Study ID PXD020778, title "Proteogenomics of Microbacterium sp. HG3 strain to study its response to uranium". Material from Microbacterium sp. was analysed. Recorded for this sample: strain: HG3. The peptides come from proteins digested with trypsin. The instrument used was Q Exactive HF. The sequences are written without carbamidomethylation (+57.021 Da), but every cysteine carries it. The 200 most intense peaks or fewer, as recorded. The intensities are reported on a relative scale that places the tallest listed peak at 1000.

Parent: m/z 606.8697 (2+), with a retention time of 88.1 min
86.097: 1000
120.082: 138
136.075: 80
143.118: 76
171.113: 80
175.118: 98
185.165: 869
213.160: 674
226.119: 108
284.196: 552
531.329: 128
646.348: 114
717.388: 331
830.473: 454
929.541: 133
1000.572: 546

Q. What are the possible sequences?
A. VIAVLADIVGSR (prob. 99%)

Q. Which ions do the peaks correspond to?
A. 86.097 immonium L/I, 143.118 internal AV-CO, 171.113 internal AV, 175.118 y1, 185.165 a2, 213.160 b2, 284.196 b3, 531.329 y5, 646.348 y6, 717.388 y7, 830.473 y8, 929.541 y9, 1000.572 y10